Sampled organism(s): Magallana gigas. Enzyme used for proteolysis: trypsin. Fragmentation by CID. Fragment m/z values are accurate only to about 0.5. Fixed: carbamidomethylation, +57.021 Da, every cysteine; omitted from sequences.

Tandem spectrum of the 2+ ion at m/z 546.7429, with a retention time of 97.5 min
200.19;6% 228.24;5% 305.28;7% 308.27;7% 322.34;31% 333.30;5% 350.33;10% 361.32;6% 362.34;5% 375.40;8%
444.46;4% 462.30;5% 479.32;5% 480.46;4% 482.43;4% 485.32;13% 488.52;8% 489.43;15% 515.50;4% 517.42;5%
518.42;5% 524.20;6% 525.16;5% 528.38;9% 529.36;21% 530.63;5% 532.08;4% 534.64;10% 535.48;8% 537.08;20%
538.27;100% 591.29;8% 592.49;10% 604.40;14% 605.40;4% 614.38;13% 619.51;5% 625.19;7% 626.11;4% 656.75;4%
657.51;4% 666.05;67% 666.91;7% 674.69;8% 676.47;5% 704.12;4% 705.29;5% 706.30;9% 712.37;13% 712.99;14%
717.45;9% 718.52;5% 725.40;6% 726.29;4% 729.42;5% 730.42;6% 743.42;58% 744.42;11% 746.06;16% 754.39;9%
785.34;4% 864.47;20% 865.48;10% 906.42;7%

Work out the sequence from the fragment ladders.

Precursor m/z 546.7429 at 2+ works out to 1091.471 Da neutral mass.

y-ion series, C-terminus onward, starting at 19.018 (water plus a proton):
y2 322.34: +303.32 = a mass that would fit F + R, or M(+15.99) + R
y3 485.32: +162.98 = Y
y4 614.38: +129.06 = E
y5 743.42: +129.04 = E
y6 906.42: +163.00 = Y
What is left from the last y ion to MH+: 186.06 = W

From the N-terminus, the b series, with one proton (1.007) as its origin:
b2 350.33: +349.32 = a mass that would fit W + Y
b3 479.32: +128.99 = E

Putting the steps together: WYEEY[gap 303.32]. This is not a full sequence.

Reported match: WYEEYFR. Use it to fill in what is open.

FR accounts for the 303.32 gap (calc. 303.170).
The whole peptide comes to 1091.471 Da, against 1091.471 measured.

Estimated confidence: confident, 99%
Fragment assignments:
305.28	y2-NH3
322.34	y2
350.33	b2
479.32	b3
485.32	y3
614.38	y4
725.40	y5-H2O
743.42	y5
744.42	y5 M+1
906.42	y6